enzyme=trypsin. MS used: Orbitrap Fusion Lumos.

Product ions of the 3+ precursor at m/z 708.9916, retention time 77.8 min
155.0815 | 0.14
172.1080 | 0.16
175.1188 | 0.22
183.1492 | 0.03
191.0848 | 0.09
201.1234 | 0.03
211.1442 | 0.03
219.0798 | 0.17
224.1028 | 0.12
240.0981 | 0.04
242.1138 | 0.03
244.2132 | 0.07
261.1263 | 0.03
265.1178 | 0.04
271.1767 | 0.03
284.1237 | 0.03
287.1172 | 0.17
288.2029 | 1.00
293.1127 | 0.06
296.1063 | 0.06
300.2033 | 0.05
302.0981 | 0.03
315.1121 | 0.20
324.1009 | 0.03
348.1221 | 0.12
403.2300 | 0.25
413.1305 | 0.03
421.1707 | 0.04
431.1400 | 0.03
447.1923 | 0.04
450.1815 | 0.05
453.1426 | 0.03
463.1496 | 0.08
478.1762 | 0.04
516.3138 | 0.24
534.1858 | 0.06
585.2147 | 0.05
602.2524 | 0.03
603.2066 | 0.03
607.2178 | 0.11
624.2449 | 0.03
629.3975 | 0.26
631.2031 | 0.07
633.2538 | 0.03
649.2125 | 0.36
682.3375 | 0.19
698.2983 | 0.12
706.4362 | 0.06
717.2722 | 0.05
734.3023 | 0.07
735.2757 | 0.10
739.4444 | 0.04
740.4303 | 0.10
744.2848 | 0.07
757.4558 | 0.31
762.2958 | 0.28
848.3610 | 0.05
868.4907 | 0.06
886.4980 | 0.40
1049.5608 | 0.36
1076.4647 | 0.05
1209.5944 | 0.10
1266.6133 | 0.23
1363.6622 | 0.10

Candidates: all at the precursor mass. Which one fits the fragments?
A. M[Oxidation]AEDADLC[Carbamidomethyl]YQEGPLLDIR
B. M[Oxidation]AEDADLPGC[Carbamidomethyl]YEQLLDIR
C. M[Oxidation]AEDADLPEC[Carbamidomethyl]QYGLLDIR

Answer: B
The counts of b and y ions that match are 13 for A, 18 for B and 14 for C.

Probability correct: 99%
Annotated peaks: y(1) = 175.1188; y(2) = 288.2029; y(3) = 403.2300; y(4) = 516.3138; y(5) = 629.3975; y(6) = 757.4558; y(7) = 886.4980; y(8) = 1049.5608; y(9) = 1209.5944; y(10) = 1266.6133; y(11) = 1363.6622; y(11)^2+ = 682.3375; b(2) = 219.0798; b(3) = 348.1221; b(4) = 463.1496; b(5) = 534.1858; b(6) = 649.2125; b(7) = 762.2958; y(2)-NH3 = 271.1767; y(6)-H2O = 739.4444; y(6)-NH3 = 740.4303; y(7)-H2O = 868.4907; b(2)-CH4SO = 155.0815; b(3)-CH4SO = 284.1237; b(6)-CH4SO = 585.2147; b(6)-H2O = 631.2031; b(7)-CH4SO = 698.2983; b(7)-H2O = 744.2848; a(2) = 191.0848; a(7) = 734.3023; int LP-CO = 183.1492; int LP = 211.1442; int YE-CO = 265.1178; int YE = 293.1127; int C[Carbamidomethyl]Y-CO = 296.1063; int DAD = 302.0981; int PGC[Carbamidomethyl] = 315.1121; int C[Carbamidomethyl]Y = 324.1009; int YEQ = 421.1707; int EDAD = 431.1400; int C[Carbamidomethyl]YE = 453.1426; int PGC[Carbamidomethyl]Y = 478.1762; int PGC[Carbamidomethyl]YE = 607.2178; int PGC[Carbamidomethyl]YEQ = 735.2757